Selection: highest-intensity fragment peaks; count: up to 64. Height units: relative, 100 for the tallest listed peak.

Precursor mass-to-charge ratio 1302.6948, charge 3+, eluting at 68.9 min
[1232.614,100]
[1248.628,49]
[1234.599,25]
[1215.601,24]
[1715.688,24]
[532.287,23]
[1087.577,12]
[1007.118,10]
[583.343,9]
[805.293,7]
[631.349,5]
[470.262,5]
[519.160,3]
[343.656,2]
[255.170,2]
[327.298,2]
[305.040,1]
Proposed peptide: [+27.9949]-LISQIVSSITASLRFDGALNVDLTEFQTNLVPYPR - very weak, 35%
Assigned peaks: {"y4+": 532.287, "y9+": 1087.577, "b5+": 583.343, "y5+": 631.349, "b4+": 470.262, "b2+": 255.170}

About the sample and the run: The biological source of the sample is Bos taurus. The peptides result from digestion with trypsin. The data come from Q Exactive HF.